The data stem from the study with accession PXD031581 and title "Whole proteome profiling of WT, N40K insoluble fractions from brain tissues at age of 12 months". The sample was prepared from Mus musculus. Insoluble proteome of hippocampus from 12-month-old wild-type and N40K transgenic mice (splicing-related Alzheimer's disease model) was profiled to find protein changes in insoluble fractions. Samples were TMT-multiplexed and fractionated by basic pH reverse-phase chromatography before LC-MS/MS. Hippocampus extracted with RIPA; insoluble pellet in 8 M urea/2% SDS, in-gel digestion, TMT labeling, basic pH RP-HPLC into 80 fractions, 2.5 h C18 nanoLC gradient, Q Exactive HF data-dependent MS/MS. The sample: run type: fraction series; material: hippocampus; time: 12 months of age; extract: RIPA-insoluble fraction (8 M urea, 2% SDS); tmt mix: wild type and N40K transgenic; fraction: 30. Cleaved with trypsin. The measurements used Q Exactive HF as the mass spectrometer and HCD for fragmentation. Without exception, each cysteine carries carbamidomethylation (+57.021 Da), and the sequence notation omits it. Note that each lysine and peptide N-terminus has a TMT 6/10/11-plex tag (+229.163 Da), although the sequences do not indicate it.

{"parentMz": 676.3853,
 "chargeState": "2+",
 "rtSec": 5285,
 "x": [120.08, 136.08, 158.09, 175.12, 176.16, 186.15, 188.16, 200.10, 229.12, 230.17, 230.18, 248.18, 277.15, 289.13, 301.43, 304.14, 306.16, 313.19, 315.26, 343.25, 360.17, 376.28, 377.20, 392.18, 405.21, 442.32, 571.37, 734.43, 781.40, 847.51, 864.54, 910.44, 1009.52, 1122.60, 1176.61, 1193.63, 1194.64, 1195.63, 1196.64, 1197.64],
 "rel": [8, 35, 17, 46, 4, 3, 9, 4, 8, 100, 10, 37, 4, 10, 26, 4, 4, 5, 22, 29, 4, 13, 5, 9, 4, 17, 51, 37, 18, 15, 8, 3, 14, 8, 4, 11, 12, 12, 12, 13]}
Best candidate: LVEYLQAMR
Assignment confidence: high
Precursor error: +2.1 ppm
Explained intensity: 70%
From protein: Gamma-tubulin complex component 5 (Tubgcp5, Q8BKN5)
Position in protein: 716-724
Organism: Mus musculus
Residues the ladder does not order: none
Fragment annotation:
  136.08 imm Y
  158.09 y1-NH3
  175.12 y1
  200.10 QA internal
  229.12 VE internal
  230.17 tag ion
  277.15 YL internal
  289.13 y2-NH3
  306.16 y2
  313.19 LQA internal
  315.26 a1
  343.25 b1
  360.17 y3-NH3
  377.20 y3
  392.18 VEY internal
  405.21 YLQ internal
  442.32 b2
  571.37 b3
  734.43 b4
  781.40 y6
  847.51 b5
  910.44 y7
  1009.52 y8